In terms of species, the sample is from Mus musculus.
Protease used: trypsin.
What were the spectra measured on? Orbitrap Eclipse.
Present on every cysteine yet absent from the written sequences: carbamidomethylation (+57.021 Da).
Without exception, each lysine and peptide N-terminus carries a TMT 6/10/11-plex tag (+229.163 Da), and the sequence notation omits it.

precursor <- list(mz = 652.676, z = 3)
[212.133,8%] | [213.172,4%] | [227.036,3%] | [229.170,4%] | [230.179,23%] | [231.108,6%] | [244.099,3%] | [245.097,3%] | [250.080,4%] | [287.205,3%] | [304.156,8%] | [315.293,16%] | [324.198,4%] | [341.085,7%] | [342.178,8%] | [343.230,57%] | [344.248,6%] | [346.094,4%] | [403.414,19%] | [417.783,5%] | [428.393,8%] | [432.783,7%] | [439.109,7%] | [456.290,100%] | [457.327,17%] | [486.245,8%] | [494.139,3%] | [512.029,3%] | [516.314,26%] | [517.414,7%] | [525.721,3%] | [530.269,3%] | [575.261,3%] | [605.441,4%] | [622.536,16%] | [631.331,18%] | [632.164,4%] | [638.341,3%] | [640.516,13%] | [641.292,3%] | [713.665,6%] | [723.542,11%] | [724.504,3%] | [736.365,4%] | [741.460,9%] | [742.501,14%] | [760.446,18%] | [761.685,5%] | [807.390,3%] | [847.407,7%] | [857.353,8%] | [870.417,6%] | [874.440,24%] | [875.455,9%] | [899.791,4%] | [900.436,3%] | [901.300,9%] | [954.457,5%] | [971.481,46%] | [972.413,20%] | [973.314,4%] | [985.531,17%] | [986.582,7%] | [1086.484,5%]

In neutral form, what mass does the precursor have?
That works out to 1955.006 Da: (m/z − 1.00728) × 3.

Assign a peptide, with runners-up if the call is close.
IIPSTEDPNEDIVER (0.99)

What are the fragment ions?
  304.156 y2+
  486.245 y8++
  516.314 y4+
  631.331 y5+
  741.460 b5+
  807.390 y14++
  874.440 y7+
  875.455 y7+ isotope
  954.457 y8-NH3+
  971.481 y8+
  985.531 b7+
  1086.484 y9+